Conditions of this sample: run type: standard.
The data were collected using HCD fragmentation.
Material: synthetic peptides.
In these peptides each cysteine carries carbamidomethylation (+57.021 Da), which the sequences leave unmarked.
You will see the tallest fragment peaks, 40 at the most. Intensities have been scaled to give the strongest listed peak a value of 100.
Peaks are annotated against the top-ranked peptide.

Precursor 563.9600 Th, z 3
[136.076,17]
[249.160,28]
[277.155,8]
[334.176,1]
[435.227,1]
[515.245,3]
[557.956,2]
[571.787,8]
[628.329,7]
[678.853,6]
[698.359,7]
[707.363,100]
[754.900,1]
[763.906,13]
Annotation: 515.245 is y(8)^2, 571.787 is y(9)^2, 628.329 is y(10)^2, 678.853 is y(11)^2, 707.363 is y(12)^2, 763.906 is y(13)^2, 277.155 is b(2), 334.176 is b(3), 435.227 is b(4), 698.359 is y(12)-H2O^2, 754.900 is y(13)-H2O^2, 249.160 is a(2), 557.956 is parent-H2O^3, 136.076 is imm(Y)
Sequence: YLGTLLCACGHRLR (prob. 90%)
Theoretical neutral mass: 1688.8603 Da
Precursor error: -1.3 ppm
Intensity explained: 100%
Precursor neutral mass: 1688.858 Da
Order not shown by the fragments: C7-R14